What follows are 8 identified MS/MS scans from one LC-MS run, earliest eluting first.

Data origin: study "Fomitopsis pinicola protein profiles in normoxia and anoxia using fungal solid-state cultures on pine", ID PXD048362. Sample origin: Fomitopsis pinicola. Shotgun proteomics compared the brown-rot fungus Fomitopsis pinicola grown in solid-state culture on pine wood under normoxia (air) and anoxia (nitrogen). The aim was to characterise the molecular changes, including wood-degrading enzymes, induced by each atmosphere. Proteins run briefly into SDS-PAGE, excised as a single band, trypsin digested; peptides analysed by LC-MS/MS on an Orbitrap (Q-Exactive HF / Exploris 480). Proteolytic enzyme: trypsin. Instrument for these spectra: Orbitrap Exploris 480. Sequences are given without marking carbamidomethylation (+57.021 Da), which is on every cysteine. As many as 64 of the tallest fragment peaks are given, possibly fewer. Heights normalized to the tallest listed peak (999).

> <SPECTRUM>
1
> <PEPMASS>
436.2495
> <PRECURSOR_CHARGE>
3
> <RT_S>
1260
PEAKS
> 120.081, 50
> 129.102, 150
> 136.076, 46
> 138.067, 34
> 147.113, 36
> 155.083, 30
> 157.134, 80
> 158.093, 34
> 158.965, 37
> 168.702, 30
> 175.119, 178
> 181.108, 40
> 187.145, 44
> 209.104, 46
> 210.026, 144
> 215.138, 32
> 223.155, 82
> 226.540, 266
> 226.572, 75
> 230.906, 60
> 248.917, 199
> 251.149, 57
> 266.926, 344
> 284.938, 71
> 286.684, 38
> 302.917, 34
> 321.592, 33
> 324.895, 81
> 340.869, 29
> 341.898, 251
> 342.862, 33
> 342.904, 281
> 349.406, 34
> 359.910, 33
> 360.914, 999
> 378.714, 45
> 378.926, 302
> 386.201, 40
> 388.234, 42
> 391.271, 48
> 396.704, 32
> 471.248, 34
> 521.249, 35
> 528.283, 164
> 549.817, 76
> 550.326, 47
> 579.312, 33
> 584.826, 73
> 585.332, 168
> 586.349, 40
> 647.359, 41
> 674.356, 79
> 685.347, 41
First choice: HAGILQDQLRR (90%)
Fragment annotation: 158.093 y1-NH3, 175.119 y1, 181.108 a2, 209.104 b2, 286.684 y4++, 549.817 y9++, 585.332 y10++

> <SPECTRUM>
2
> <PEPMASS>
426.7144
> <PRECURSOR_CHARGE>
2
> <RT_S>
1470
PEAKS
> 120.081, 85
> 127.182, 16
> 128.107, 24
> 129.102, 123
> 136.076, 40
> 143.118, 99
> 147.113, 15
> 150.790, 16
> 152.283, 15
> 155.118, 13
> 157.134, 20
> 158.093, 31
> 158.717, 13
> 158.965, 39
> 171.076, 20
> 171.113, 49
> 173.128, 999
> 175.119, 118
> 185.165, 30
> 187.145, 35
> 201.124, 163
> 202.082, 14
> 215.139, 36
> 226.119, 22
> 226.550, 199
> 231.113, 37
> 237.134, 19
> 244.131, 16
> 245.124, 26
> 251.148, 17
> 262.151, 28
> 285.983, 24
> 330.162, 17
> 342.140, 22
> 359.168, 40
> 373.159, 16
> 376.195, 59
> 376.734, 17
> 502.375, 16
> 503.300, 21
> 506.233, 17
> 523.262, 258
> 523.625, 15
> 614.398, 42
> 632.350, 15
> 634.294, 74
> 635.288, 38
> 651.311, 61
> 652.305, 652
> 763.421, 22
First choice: SLEFNSR (99%)
Fragment annotation: 120.081 imm F, 158.093 y1-NH3, 173.128 a2, 175.119 y1, 201.124 b2, 202.082 internal NS, 245.124 y2-NH3, 262.151 y2, 359.168 y3-NH3, 376.195 y3, 506.233 y4-NH3, 523.262 y4, 634.294 y5-H2O, 652.305 y5

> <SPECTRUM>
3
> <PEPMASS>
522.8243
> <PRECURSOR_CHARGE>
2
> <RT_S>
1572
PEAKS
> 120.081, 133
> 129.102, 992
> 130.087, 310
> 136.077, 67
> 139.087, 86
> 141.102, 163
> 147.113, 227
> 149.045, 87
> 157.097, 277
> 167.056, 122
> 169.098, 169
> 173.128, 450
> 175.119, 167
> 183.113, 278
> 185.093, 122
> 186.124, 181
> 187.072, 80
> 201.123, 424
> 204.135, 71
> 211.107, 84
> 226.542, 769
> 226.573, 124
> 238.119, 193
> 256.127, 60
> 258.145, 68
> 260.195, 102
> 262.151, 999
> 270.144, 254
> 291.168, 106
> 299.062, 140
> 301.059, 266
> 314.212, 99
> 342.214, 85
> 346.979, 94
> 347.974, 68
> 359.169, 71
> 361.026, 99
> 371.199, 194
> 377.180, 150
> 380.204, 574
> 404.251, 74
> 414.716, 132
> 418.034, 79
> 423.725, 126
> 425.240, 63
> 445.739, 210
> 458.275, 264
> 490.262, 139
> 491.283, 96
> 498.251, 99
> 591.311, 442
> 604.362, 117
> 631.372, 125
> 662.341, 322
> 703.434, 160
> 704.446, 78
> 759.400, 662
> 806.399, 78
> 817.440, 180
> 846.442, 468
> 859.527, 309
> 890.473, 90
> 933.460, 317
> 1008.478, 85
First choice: GKGVVLSLSGK (90%)
Fragment annotation: 129.102 y1-H2O, 130.087 y1-NH3, 147.113 y1, 169.098 b2-NH3, 186.124 b2, 204.135 y2, 291.168 y3, 342.214 b4, 404.251 y4, 491.283 y5, 604.362 y6, 703.434 y7, 859.527 y9

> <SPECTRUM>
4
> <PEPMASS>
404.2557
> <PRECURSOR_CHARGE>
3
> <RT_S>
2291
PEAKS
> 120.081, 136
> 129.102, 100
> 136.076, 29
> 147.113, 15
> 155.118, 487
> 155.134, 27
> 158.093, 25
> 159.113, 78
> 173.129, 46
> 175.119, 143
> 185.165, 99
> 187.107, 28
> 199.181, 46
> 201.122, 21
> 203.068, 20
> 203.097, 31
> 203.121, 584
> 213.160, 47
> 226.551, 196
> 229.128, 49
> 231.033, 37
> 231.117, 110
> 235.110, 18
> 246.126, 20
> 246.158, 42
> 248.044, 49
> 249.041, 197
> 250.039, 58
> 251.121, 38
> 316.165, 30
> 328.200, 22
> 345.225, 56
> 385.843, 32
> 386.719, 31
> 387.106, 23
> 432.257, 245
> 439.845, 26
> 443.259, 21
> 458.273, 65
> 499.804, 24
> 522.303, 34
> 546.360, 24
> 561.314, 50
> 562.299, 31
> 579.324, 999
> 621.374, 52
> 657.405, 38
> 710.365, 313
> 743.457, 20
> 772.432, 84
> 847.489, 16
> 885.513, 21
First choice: IVLIDAKPSVR (90%)
Fragment annotation: 158.093 y1-NH3, 175.119 y1, 185.165 a2, 213.160 b2, 386.719 y7++, 443.259 y8++, 458.273 y4, 499.804 y9++, 657.405 y6, 772.432 y7, 885.513 y8
Probable co-eluting peptide: VMFSVAR (2+, m/z 405.22): 231.117 b2, 246.158 y2, 345.225 y3, 432.257 y4, 579.324 y5, 710.365 y6

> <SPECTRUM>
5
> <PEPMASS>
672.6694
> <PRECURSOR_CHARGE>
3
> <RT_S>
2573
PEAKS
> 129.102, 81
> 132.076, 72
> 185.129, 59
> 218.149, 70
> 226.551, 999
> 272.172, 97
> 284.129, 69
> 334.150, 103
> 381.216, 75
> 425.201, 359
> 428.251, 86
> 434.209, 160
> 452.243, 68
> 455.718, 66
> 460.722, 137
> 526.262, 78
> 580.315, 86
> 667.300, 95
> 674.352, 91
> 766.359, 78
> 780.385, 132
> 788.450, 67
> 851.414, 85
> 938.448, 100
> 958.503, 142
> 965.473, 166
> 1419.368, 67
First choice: HHQTYVTALNAAEQAYAK (99%)
Fragment annotation: 129.102 y1-H2O, 185.129 internal AL, 218.149 y2, 334.150 b5++, 381.216 y3, 425.201 b7-H2O++, 434.209 b7++, 452.243 y4, 460.722 b8-H2O++, 526.262 b9++, 580.315 y5, 667.300 b5, 766.359 b6, 780.385 y7, 851.414 y8, 938.448 b8, 965.473 y9

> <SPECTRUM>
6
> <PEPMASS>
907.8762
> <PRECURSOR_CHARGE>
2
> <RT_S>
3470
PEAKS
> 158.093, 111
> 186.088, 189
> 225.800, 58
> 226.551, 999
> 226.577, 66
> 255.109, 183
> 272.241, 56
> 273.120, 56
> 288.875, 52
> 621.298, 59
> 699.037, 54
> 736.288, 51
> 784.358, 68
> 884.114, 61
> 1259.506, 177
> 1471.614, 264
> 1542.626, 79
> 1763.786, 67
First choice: NASAPDWCEYYGPER (90%)
Fragment annotation: 158.093 a2, 186.088 b2, 255.109 b3-H2O, 273.120 b3, 621.298 y5, 736.288 y11++, 784.358 y6, 1259.506 y9, 1471.614 y11, 1542.626 y12

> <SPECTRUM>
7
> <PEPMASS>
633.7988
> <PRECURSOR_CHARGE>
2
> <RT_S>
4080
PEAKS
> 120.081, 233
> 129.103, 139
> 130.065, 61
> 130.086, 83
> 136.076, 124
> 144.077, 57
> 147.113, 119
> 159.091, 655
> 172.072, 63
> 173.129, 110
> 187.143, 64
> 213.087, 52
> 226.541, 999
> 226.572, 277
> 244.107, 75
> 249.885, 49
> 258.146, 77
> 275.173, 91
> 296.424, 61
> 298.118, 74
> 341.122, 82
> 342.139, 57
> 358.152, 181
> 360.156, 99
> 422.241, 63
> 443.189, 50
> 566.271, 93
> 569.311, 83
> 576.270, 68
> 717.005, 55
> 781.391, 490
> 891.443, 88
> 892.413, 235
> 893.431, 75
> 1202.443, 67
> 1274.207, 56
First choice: NGWQPDFFQK (99%)
Fragment annotation: 120.081 imm F, 129.103 y1-H2O, 130.086 y1-NH3, 144.077 a2, 147.113 y1, 159.091 imm W, 172.072 b2, 213.087 internal PD, 244.107 internal GW, 258.146 y2-NH3, 275.173 y2, 341.122 b3-NH3, 358.152 b3, 360.156 internal PDF, 422.241 y3, 569.311 y4, 781.391 y6, 891.443 y7-H2O

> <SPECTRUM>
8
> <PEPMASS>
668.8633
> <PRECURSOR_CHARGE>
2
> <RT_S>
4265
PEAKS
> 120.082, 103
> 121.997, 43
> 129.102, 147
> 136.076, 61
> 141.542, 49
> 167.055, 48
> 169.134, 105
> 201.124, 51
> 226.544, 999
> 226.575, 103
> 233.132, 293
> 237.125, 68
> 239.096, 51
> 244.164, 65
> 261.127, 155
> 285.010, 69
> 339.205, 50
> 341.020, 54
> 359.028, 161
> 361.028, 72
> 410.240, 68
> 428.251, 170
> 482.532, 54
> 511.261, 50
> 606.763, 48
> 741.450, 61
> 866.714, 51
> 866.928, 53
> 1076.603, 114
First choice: M[+15.9949]LSTFSILPSPK (90%)
Fragment annotation: 120.082 imm F, 129.102 y1-H2O, 233.132 a2, 244.164 y2, 261.127 b2, 410.240 y4-H2O, 428.251 y4, 741.450 y7, 1076.603 y10